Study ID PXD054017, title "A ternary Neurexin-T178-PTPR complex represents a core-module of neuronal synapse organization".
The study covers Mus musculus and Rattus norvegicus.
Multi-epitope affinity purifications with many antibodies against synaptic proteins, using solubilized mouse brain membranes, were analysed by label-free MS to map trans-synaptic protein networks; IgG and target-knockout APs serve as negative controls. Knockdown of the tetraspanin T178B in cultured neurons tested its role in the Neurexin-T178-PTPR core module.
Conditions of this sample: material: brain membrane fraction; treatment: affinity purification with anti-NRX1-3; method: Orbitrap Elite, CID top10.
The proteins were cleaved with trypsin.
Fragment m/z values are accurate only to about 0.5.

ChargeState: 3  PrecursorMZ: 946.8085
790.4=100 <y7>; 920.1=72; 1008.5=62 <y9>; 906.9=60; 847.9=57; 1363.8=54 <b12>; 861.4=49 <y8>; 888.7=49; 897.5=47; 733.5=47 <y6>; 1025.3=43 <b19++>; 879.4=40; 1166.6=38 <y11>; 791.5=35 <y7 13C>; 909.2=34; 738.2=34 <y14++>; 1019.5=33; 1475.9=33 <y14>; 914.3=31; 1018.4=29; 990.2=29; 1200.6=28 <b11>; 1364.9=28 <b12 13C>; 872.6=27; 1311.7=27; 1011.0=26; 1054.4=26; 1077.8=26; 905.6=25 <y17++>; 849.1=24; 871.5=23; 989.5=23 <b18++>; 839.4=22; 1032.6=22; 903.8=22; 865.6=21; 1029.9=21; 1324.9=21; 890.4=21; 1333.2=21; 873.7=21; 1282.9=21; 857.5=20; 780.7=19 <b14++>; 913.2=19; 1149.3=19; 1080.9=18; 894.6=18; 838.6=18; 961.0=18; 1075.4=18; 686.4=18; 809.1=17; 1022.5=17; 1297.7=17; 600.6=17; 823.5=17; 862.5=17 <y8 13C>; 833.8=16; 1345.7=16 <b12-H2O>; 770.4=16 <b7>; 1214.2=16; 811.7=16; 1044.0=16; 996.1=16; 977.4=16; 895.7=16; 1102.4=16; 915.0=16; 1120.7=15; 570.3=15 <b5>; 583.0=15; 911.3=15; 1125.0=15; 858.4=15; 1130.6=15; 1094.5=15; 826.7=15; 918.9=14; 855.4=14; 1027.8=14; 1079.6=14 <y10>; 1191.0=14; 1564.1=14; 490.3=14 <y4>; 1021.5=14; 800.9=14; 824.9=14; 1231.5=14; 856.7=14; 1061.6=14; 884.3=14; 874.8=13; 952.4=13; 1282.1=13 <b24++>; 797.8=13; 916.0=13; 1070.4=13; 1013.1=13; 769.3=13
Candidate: QTIQVSLMQNGYPVISAFAGDQDVTR
Conf.: strong, 90%
Formula: C123H196N34O41S
Bonds covered: 14 of 25
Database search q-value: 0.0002
Residues whose order the peaks leave open: Q1-V5, S6-L7, M8-Q9, N10-G11, P13-V14, D21-Q22, D23-V24, T25-R26